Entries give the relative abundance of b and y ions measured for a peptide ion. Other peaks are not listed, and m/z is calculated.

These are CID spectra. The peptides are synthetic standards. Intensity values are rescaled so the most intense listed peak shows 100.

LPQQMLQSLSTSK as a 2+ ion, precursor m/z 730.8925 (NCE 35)
211.1441   1 <b2>
234.1448   2 <y2>
335.1925   5 <y3>
339.2027   2 <b3>
422.2245   14 <y4>
432.2453   1 <y8(2+)>
467.2613   6 <b4>
535.3086   6 <y5>
561.7948   1 <y10(2+)>
598.3018   13 <b5>
622.3406   25 <y6>
625.8241   7 <y11(2+)>
674.3505   100 <y12(2+)>
711.3858   7 <b6>
750.3992   18 <y7>
839.4444   7 <b7>
863.4833   28 <y8>
926.4764   3 <b8>
994.5237   29 <y9>
1039.5604   6 <b9>
1122.5823   22 <y10>
1126.5925   2 <b10>
1227.6401   1 <b11>
1250.6409   15 <y11>
1314.6722   1 <b12>
1347.6937   1 <y12>

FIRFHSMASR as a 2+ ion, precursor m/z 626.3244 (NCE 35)
175.1190   1 <y1>
261.1598   8 <b2>
262.1510   6 <y2>
276.1339   2 <y5(2+)>
333.1881   6 <y3>
344.6634   3 <y6(2+)>
351.1977   2 <b5(2+)>
394.7137   15 <b6(2+)>
417.2609   35 <b3>
418.1976   10 <y7(2+)>
460.2340   18 <b7(2+)>
464.2286   15 <y4>
496.2482   46 <y8(2+)>
539.2686   19 <b9(2+)>
551.2606   40 <y5>
564.3293   13 <b4>
688.3195   54 <y6>
701.3882   24 <b5>
788.4202   10 <b6>
835.3879   100 <y7>
919.4607   18 <b7>
990.4978   20 <b8>
991.4891   12 <y8>
1077.5299   26 <b9>
1104.5731   2 <y9>

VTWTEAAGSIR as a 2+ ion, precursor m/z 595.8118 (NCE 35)
175.1190   3 <y1>
201.1234   7 <b2>
252.1505   1 <y5(2+)>
288.2030   13 <y2>
352.1903   1 <y7(2+)>
375.2350   19 <y3>
387.2027   3 <b3>
402.7141   1 <y8(2+)>
432.2565   94 <y4>
488.2504   17 <b4>
495.7538   100 <y9(2+)>
503.2936   46 <y5>
546.2776   11 <y10(2+)>
574.3307   63 <y6>
617.2930   17 <b5>
688.3301   18 <b6>
703.3734   39 <y7>
759.3672   37 <b7>
804.4210   45 <y8>
816.3887   11 <b8>
903.4207   5 <b9>
990.5003   36 <y9>
1016.5048   2 <b10>
1091.5480   3 <y10>

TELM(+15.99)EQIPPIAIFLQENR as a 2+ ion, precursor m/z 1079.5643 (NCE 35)
344.1816   1 <b3>
418.2045   1 <y3>
491.2170   1 <b4>
546.2631   2 <y4>
552.3140   1 <y9(2+)>
620.2596   2 <b5>
649.3668   1 <y11(2+)>
659.3471   3 <y5>
748.3182   6 <b6>
806.4155   10 <y6>
834.4594   2 <y14(2+)>
861.4022   30 <b7>
907.9771   1 <y15(2+)>
919.4996   4 <y7>
958.4550   1 <b8>
990.5367   11 <y8>
1029.0404   1 <y17(2+)>
1055.5078   1 <b9>
1103.6207   1 <y9>
1168.5918   5 <b10>
1200.6736   2 <y10>
1239.6289   2 <b11>
1297.7263   100 <y11>
1352.7130   3 <b12>
1410.8103   6 <y12>
1499.7814   1 <b13>
1538.8689   1 <y13>
1612.8655   1 <b14>
1667.9115   1 <y14>
1740.9241   1 <b15>
1814.9469   1 <y15>
1869.9667   1 <b16>
1928.0310   1 <y16>
1984.0096   1 <b17>

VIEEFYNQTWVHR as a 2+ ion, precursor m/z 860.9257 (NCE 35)
312.1779   21 <y2>
342.2024   5 <b3>
411.2463   34 <y3>
413.7196   1 <y6(2+)>
470.7410   1 <y7(2+)>
471.2449   13 <b4>
552.2727   3 <y8(2+)>
597.3256   46 <y4>
618.3134   15 <b5>
625.8069   15 <y9(2+)>
690.3282   25 <y10(2+)>
698.3733   50 <y5>
754.8495   71 <y11(2+)>
773.8699   1 <b12(2+)>
781.3767   11 <b6>
811.3915   19 <y12(2+)>
826.4318   31 <y6>
895.4196   5 <b7>
940.4748   64 <y7>
1023.4782   15 <b8>
1103.5381   100 <y8>
1124.5259   11 <b9>
1250.6066   47 <y9>
1310.6052   9 <b10>
1379.6492   13 <y10>
1409.6736   15 <b11>
1508.6917   15 <y11>
1546.7325   22 <b12>
1621.7758   1 <y12>

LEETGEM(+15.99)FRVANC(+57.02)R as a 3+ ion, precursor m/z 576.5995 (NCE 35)
175.1190   1 <y1>
225.0999   1 <y3(2+)>
243.1339   17 <b2>
260.6185   1 <y4(2+)>
310.1527   1 <y5(2+)>
335.1496   1 <y2>
372.1765   4 <b3>
388.2032   1 <y6(2+)>
449.1925   1 <y3>
461.7374   4 <y7(2+)>
473.2242   3 <b4>
520.2296   2 <y4>
530.2457   2 <b5>
535.2551   1 <y8(2+)>
555.2502   4 <b9(2+)>
599.7764   4 <y9(2+)>
604.7844   1 <b10(2+)>
619.2980   1 <y5>
628.2872   15 <y10(2+)>
640.3030   1 <b11(2+)>
659.2883   1 <b6>
678.8110   14 <y11(2+)>
743.3323   100 <y12(2+)>
777.3398   1 <b13(2+)>
806.3237   1 <b7>
807.8536   12 <y13(2+)>
953.3921   1 <b8>

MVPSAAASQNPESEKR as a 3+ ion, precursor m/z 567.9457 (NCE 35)
175.1190   1 <y1>
231.1162   6 <b2>
303.2139   1 <y2>
324.6692   1 <y5(2+)>
328.1689   1 <b3>
373.1956   1 <y6(2+)>
415.2010   1 <b4>
430.2170   1 <y7(2+)>
432.2565   1 <y3>
486.2381   1 <b5>
494.2463   1 <y8(2+)>
519.2885   1 <y4>
537.7623   1 <y9(2+)>
557.2752   1 <b6>
573.2809   1 <y10(2+)>
608.7994   2 <y11(2+)>
628.3123   1 <b7>
644.3180   1 <y12(2+)>
648.3311   1 <y5>
687.8340   1 <y13(2+)>
715.3444   1 <b8>
736.3604   100 <y14(2+)>
745.3839   1 <y6>
764.3590   1 <b15(2+)>
785.8947   1 <y15(2+)>
843.4029   1 <b9>
859.4268   1 <y7>
957.4459   1 <b10>
987.4854   1 <y8>

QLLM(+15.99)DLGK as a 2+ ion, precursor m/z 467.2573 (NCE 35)
147.1128   10 <y1>
204.1343   54 <y2>
242.1499   19 <b2>
290.1440   1 <y5(2+)>
317.2183   41 <y3>
346.6860   100 <y6(2+)>
355.2340   5 <b3>
403.2280   7 <y7(2+)>
432.2453   76 <y4>
502.2694   4 <b4>
579.2807   61 <y5>
617.2963   16 <b5>
692.3647   67 <y6>
730.3804   5 <b6>
787.4019   8 <b7>
805.4488   7 <y7>